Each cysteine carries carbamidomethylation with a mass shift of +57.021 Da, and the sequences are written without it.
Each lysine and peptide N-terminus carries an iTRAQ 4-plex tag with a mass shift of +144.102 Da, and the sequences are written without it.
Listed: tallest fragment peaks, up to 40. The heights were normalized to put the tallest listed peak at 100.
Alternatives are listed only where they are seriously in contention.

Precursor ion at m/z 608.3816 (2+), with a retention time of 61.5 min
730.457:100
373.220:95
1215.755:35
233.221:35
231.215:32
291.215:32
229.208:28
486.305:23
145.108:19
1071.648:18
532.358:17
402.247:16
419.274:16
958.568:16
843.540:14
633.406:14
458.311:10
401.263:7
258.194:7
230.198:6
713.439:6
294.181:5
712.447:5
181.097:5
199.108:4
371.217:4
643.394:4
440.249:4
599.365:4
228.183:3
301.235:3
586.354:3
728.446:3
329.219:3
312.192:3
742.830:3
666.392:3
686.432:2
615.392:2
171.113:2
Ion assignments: y1 = 291.215; y2 = 419.274; y3 = 532.358; y4 = 633.406; y5 = 730.457; y6 = 843.540; y7 = 958.568; b1 = 258.194; b2 = 373.220; b3 = 486.305; y2-H2O = 401.263; y2-NH3 = 402.247; y4-H2O = 615.392; y5-H2O = 712.447; y5-NH3 = 713.439; b5-H2O = 666.392; a1 = 230.198; a3 = 458.311; prec = 1215.755; internal PT-CO = 171.113; internal PT-H2O = 181.097; internal PT = 199.108; internal IPT-H2O = 294.181; internal IPT = 312.192; internal PTLQ = 440.249; tag ion = 145.108
Best hit: IDIPTLQK (99%)
Formula: C50[13C]6H98N12[15N]2O15; Calculated mass: 1214.7478 Da; Error: +0.7 ppm; Intensity explained: 76%; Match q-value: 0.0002; Protein's organism: Neisseria gonorrhoeae; Precursor neutral mass: 1214.749 Da; Residues the ladder does not order: none

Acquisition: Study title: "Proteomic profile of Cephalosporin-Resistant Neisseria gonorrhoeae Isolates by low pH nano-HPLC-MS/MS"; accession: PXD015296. Sample organism: Neisseria gonorrhoeae. Digestion: trypsin. MS used: Q Exactive.